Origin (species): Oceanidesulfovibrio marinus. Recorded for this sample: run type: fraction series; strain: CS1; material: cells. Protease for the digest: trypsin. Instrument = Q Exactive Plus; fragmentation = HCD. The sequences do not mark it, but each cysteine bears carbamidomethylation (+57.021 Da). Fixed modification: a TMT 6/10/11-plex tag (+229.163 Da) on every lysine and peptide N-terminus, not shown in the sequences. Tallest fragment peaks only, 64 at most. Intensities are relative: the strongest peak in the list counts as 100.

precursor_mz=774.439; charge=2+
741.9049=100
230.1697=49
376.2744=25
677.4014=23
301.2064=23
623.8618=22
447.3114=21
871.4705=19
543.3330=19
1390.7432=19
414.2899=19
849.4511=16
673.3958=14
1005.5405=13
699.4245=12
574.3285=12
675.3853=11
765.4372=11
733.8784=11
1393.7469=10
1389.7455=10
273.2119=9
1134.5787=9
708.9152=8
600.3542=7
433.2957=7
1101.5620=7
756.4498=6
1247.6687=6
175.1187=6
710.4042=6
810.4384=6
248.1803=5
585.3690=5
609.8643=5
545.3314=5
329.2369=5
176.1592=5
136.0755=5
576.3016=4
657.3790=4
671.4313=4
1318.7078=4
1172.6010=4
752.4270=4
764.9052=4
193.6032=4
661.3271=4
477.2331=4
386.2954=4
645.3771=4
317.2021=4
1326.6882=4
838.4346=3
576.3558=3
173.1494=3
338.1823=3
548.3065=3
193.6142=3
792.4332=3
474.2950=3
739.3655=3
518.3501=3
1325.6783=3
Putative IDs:
1) AIEGVGDTEAK [secure, 99%]
Modified residues: only the fixed ones | Formula: C61[13C]8H116N14[15N]2O23 | Explained intensity: 47% | Bond coverage: 10 of 10 | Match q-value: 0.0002 | Precursor neutral mass: 1546.863 Da | Order not fixed by the main ion series: none
Peaks accounted for: 230.17 is cleaved tag | 273.21 is a1 | 301.21 is b1 | 376.27 is y1 | 386.30 is a2 | 414.29 is b2 | 447.31 is y2 | 543.33 is b3 | 576.36 is y3 | 600.35 is b4 | 671.43 is a5 | 677.40 is y4 | 699.42 is b5 | 756.45 is b6 | 765.44 is precursor-H2O++ | 792.43 is y5 | 849.45 is y6 | 871.47 is b7 | 1005.54 is y8 | 1101.56 is b9 | 1134.58 is y9 | 1172.60 is b10 | 1247.67 is y10